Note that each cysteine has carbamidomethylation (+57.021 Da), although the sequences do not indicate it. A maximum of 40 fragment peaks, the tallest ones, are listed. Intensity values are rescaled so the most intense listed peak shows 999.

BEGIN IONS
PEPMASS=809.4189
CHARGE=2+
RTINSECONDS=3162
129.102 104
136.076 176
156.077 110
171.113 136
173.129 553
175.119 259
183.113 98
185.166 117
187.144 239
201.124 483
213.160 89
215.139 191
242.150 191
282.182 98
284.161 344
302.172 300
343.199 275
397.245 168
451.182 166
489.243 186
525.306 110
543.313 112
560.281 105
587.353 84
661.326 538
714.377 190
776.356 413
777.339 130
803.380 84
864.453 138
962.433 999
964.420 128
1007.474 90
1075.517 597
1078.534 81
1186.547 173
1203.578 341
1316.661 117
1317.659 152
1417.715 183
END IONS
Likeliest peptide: TVTLQIWDTAGQER
Reliability: 0.99
PTMs: none | Chemical formula: C70H112N20O24 | Matched intensity: 79% | Cleavages seen: 10 of 13 | Measured neutral mass: 1616.823 Da | Residues whose order the peaks leave open: T1-V2, G11-E13
Labelled peaks: 173.129 (a2+), 175.119 (y1+), 183.113 (b2-H2O+), 187.144 (internal TL-CO), 201.124 (b2+), 215.139 (internal TL), 242.150 (internal LQ), 284.161 (b3-H2O+), 302.172 (b3+), 343.199 (internal TLQ), 397.245 (b4-H2O+), 489.243 (y4+), 525.306 (b5-H2O+), 543.313 (b5+), 560.281 (y5+), 661.326 (y6+), 776.356 (y7+), 962.433 (y8+), 1075.517 (y9+), 1186.547 (y10-NH3+), 1203.578 (y10+), 1316.661 (y11+), 1317.659 (y11+ isotope), 1417.715 (y12+)

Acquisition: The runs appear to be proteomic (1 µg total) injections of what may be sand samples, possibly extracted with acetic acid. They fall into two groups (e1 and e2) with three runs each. Peptides were produced with trypsin as the protease. Fragmentation type: HCD.